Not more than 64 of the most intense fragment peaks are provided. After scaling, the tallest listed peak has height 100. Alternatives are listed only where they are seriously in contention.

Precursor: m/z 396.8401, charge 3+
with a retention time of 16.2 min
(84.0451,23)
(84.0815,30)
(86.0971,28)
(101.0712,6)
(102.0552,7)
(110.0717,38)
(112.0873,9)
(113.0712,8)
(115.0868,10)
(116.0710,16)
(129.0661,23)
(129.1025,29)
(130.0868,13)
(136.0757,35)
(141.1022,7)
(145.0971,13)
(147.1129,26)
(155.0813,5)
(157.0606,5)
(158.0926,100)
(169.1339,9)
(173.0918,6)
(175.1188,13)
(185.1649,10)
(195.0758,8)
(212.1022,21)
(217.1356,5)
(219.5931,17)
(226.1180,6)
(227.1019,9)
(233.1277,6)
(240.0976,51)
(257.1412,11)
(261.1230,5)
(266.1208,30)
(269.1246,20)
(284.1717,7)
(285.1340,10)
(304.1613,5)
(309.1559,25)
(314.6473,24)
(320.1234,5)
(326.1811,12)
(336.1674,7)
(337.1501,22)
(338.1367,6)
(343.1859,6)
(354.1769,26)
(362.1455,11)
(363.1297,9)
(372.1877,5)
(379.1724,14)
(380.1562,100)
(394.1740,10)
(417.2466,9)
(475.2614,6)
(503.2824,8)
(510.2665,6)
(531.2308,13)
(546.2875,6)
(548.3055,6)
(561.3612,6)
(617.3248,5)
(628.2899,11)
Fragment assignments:
m/z 158.0926: y1-NH3
m/z 110.0717: immonium H
m/z 84.0451: immonium E-H2O
m/z 145.0971: a2
m/z 175.1188: y1
m/z 112.0873: immonium R-NH3
m/z 102.0552: immonium E
m/z 101.0712: immonium Q
m/z 173.0918: b2
m/z 475.2614: y4
m/z 155.0813: b2-H2O
Assignment: TAEC(cam)DHTQAR
Estimated probability: 90%
PTMs: carbamidomethylation on C4; Molecular formula: C45H73N17O19S; Monoisotopic mass: 1187.4989 Da; Bond coverage: 3 of 9; Residues whose order the peaks leave open: T1-A2, E3-H6, T7-A9

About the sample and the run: Derived from Drosophila melanogaster. Dissected flight muscle (30 flies per sample) processed with iST kit (trypsin); peptides separated on 25 cm C18 nanoLC column, 100 min gradient; Q Exactive HF, data-dependent top-10 acquisition, label-free. The digestion used trypsin. Precursors were fragmented using HCD; instrument: Q Exactive HF.